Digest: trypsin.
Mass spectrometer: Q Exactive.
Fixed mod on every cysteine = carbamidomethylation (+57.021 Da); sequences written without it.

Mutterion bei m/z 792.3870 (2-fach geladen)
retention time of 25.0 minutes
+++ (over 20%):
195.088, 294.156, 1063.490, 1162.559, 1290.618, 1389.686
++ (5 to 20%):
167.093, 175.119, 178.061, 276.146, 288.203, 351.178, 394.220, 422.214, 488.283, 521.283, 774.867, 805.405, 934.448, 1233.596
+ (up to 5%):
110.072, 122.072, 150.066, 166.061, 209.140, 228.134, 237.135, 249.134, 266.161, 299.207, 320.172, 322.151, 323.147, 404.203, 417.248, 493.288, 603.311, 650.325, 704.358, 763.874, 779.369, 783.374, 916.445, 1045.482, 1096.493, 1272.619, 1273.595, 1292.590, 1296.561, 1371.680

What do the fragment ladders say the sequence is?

With a charge of 2+, the precursor at m/z 792.3870 amounts to 1582.759 Da as a neutral molecule.

Series: y; read from: C-terminus; start: water plus a proton (19.018):
y1 175.119: +156.101 = R
y2 288.203: +113.084 = L/I
y3 417.248: +129.045 = E
y4 488.283: +71.035 = A
y5 603.311: +115.028 = D
y6 704.358: +101.047 = T
y7 805.405: +101.047 = T
y8 934.448: +129.043 = E
y9 1063.490: +129.042 = E
y10 1162.559: +99.069 = V
y11 1233.596: +71.037 = A
y12 1290.618: +57.022 = G
y13 1389.686: +99.068 = V
The whole peptide (MH+) lies 194.08 above the last y ion, matching a gap that could be G + H

We read the b series from the N-terminus, starting from a proton (1.007):
b2 195.088: +194.081 = a gap that could be G + H
b3 294.156: +99.068 = V
b4 351.178: +57.022 = G
b5 422.214: +71.036 = A
b6 521.283: +99.069 = V
b7 650.325: +129.042 = E
b8 779.369: +129.044 = E
b(n) 1096.493: +317.124 = a gap that could be M + W
b(n) 1296.561: +200.068 = a gap that could be A + E
From: last b ion; to: whole peptide (MH+ - H2O); difference: 269.20 = a gap that could be L/I + R

What the steps support is <gap 194.081>VGAVEETTDAELR; they leave the rest open. Leu and Ile weigh the same, so both are written L.

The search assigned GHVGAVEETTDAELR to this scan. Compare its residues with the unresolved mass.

GH weighs 194.080, for the gap of 194.081.
Whole peptide: calculated 1582.759 Da, measured 1582.759.

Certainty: 0.99
Peak assignments:
110.072  imm(H)
167.093  a2
175.119  y1
195.088  b2
209.140  int(HV-CO)
228.134  int(VGA)
237.135  int(HV)
266.161  a3
276.146  b3-H2O
288.203  y2
294.156  b3
351.178  b4
394.220  a5
404.203  b5-H2O
417.248  y3
422.214  b5
488.283  y4
493.288  a6
521.283  b6
603.311  y5
650.325  b7
704.358  y6
763.874  y14²⁺
779.369  b8
783.374  precursor-H2O²⁺
805.405  y7
916.445  y8-H2O
934.448  y8
1045.482  y9-H2O
1063.490  y9
1096.493  b11
1162.559  y10
1233.596  y11
1272.619  y12-H2O
1273.595  y12-NH3
1290.618  y12
1296.561  b13
1371.680  y13-H2O
1389.686  y13